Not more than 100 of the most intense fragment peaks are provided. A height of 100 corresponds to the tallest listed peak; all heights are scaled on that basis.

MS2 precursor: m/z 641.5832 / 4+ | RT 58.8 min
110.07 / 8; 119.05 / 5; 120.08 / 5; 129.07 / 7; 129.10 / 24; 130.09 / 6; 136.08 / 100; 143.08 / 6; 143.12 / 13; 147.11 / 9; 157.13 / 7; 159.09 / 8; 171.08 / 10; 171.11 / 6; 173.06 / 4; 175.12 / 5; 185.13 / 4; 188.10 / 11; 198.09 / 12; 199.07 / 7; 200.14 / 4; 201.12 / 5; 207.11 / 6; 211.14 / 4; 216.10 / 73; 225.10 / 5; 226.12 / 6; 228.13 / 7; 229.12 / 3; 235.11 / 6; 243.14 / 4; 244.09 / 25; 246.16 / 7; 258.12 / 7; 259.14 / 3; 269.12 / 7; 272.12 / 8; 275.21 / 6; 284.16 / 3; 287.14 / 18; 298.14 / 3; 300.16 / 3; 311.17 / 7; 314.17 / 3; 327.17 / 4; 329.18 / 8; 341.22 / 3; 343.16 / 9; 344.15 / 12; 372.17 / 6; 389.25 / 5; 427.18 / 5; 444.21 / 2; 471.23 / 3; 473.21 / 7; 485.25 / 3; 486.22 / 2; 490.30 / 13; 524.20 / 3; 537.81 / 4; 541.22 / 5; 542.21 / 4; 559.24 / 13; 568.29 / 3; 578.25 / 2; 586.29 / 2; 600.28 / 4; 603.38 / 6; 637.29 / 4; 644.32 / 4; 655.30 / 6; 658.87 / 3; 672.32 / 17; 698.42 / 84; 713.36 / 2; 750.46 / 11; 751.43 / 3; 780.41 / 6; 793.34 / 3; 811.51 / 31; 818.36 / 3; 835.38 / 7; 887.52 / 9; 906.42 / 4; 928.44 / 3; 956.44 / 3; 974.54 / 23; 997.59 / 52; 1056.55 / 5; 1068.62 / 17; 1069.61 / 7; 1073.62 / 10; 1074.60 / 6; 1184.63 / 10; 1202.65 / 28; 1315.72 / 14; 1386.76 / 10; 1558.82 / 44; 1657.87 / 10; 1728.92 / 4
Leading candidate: TNIDDIYAVGDAIEVSHFITNKK
Assignment confidence: near certain, 99%
Modifications: none | Molecular formula: C114H179N29O38 | Theoretical neutral mass: 2562.2966 Da | Precursor mass error: +2.8 ppm | Intensity explained: 65% | Bond coverage: 20 of 22 | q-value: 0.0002 | Precursor neutral mass: 2562.304 Da | Stretches of unproven order: T1-N2, G10-D11
Marked peaks: 110.07 (immonium H), 120.08 (immonium F), 129.10 (y1-H2O), 130.09 (y1-NH3), 136.08 (immonium Y), 143.12 (internal-AV-CO), 147.11 (y1), 157.13 (internal-AI-CO), 171.11 (internal-AV), 173.06 (internal-GD), 185.13 (internal-AI), 188.10 (a2), 198.09 (b2-H2O), 199.07 (b2-NH3), 200.14 (internal-NI-CO), 201.12 (internal-ID-CO), 207.11 (internal-YA-CO), 216.10 (b2), 225.10 (internal-SH), 228.13 (internal-NI), 229.12 (internal-ID), 235.11 (internal-YA), 243.14 (internal-IE), 244.09 (internal-GDA), 272.12 (internal-VGD), 275.21 (y2), 300.16 (internal-DAI), 311.17 (b3-H2O), 314.17 (internal-AIE), 329.18 (b3), 343.16 (internal-NID), 344.15 (internal-IDD), 372.17 (internal-SHF), 389.25 (y3), 427.18 (b4-NH3), 444.21 (b4), 471.23 (internal-VSHF), 485.25 (internal-SHFI), 490.30 (y4), 541.22 (b5-H2O), 542.21 (b5-NH3), 559.24 (b5), 603.38 (y5), 644.32 (a6), 655.30 (b6-NH3), 672.32 (b6), 750.46 (y6), 818.36 (b7-NH3), 835.38 (b7), 887.52 (y7), 906.42 (b8), 974.54 (y8), 1073.62 (y9), 1184.63 (y10-H2O), 1202.65 (y10), 1315.72 (y11), 1386.76 (y12), 1558.82 (y14), 1657.87 (y15), 1728.92 (y16)
Probable second peptide in the scan: NTAWLPLIEAR, 2+, precursor 642.36. Ions: 175.12 (y1), 246.16 (y2), 287.14 (b3), 473.21 (b4), 586.29 (b5), 698.42 (y6), 811.51 (y7), 997.59 (y8), 1068.62 (y9)

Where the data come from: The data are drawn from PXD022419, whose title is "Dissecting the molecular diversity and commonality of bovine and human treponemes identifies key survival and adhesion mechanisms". Digested with trypsin. What were the spectra measured on? Q Exactive.